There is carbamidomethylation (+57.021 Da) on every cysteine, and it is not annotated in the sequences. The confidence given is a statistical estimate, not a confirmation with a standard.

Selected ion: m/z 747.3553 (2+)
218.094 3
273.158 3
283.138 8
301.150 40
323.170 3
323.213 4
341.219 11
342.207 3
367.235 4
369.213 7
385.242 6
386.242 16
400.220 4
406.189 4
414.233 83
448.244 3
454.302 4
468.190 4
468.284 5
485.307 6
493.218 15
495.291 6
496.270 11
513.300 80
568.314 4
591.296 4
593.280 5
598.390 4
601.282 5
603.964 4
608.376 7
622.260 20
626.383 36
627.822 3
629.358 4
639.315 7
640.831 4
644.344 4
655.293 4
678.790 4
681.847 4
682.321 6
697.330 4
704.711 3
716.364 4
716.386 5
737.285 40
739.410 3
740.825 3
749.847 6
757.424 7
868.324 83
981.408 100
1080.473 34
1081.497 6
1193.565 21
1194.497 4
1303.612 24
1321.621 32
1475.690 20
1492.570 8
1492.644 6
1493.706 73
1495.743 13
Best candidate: TAQLVIMDESACR
Assignment confidence: 99%
Mods: only the fixed ones | Elemental formula: C60H104N18O22S2 | Calculated monoisotopic mass: 1492.7014 Da | Intensity explained: 79% | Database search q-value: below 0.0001 | Organism: Akkermansia muciniphila | Neutral mass: 1492.696 Da | Stretches of unproven order: T1-A2, A11-R13
Peak annotations: 406.19 [y3] | 493.22 [y4] | 622.26 [y5] | 737.29 [y6] | 868.32 [y7] | 981.41 [y8] | 1080.47 [y9] | 1193.57 [y10] | 1321.62 [y11] | 301.15 [b3] | 414.23 [b4] | 513.30 [b5] | 626.38 [b6] | 757.42 [b7] | 1303.61 [y11-18] | 283.14 [b3-18] | 495.29 [b5-18] | 496.27 [b5-17] | 608.38 [b6-18] | 739.41 [b7-18] | 273.16 [a3] | 485.31 [a5] | 598.39 [a6] | 1493.71 [parent] | 341.22 [int. QLV] | 454.30 [int. QLVI]

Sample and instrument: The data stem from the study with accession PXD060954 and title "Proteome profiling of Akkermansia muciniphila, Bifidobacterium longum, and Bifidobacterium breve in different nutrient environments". The sample was sourced from Akkermansia muciniphila ATCC BAA-835. The digestion used trypsin. Mass spectrometer used: timsTOF Pro.